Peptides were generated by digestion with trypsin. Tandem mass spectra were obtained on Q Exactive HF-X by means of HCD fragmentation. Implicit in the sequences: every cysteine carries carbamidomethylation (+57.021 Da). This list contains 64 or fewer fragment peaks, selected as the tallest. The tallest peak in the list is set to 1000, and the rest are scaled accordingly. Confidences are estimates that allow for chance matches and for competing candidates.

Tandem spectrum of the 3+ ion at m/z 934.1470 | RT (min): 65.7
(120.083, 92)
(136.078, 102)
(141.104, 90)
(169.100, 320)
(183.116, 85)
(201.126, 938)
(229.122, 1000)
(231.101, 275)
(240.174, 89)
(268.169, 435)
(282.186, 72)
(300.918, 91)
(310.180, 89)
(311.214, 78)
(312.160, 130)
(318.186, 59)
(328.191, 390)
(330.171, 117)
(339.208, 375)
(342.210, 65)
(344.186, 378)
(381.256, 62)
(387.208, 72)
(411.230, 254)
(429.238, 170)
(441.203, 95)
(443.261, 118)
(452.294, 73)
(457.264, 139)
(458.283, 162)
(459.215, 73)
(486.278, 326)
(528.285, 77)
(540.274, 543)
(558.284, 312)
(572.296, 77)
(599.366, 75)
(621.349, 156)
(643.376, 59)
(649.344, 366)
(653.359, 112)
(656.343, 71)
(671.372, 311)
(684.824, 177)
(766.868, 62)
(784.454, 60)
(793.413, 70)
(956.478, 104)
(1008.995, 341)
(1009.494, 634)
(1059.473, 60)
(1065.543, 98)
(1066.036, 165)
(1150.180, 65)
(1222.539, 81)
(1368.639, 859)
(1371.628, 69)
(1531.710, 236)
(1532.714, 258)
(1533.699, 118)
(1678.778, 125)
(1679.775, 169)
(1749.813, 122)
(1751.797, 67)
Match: DIVTEILPAVAFYPAEDYHQAFYK (almost certain, 99%)
Elemental formula: C134H190N28O38; Error: +14.1 ppm; Matched intensity: 85%; Bond coverage: 15 of 23; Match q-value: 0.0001; Source protein: Peptide methionine sulfoxide reductase MsrA (msrA, A0A1D2LAT7); Position in protein: 129-152; Precursor neutral mass: 2799.419 Da; Residues the ladder does not order: D1-I2, P8-V10, P14-D17, A21-F22, Y23-K24
Annotated peaks:
(120.083, 92) immonium F
(136.078, 102) immonium Y
(141.104, 90) int. PA-CO
(169.100, 320) int. PA
(183.116, 85) unassigned
(201.126, 938) a2
(229.122, 1000) b2
(231.101, 275) int. TE
(240.174, 89) unassigned
(268.169, 435) int. PAV
(282.186, 72) int. LPA
(300.918, 91) unassigned
(310.180, 89) y2
(311.214, 78) unassigned
(312.160, 130) int. VTE-H2O
(318.186, 59) int. VAF
(328.191, 390) b3
(330.171, 117) int. VTE
(339.208, 375) int. PAVA
(342.210, 65) unassigned
(344.186, 378) int. TEI
(381.256, 62) int. LPAV
(387.208, 72) unassigned
(411.230, 254) b4-H2O
(429.238, 170) b4
(441.203, 95) unassigned
(443.261, 118) unassigned
(452.294, 73) unassigned
(457.264, 139) unassigned
(458.283, 162) unassigned
(459.215, 73) unassigned
(486.278, 326) int. PAVAF
(528.285, 77) y4
(540.274, 543) b5-H2O
(558.284, 312) b5
(572.296, 77) unassigned
(599.366, 75) unassigned
(621.349, 156) unassigned
(643.376, 59) a6
(649.344, 366) int. PAVAFY
(653.359, 112) b6-H2O
(656.343, 71) y5
(671.372, 311) b6
(684.824, 177) y11²⁺
(766.868, 62) unassigned
(784.454, 60) b7
(793.413, 70) y6
(956.478, 104) y7
(1008.995, 341) y17²⁺
(1009.494, 634) y17²⁺ iso1
(1059.473, 60) unassigned
(1065.543, 98) y18²⁺
(1066.036, 165) y18²⁺ iso1
(1150.180, 65) unassigned
(1222.539, 81) unassigned
(1368.639, 859) y11
(1371.628, 69) unassigned
(1531.710, 236) y12
(1532.714, 258) y12 iso1
(1533.699, 118) unassigned
(1678.778, 125) y13
(1679.775, 169) y13 iso1
(1749.813, 122) y14
(1751.797, 67) unassigned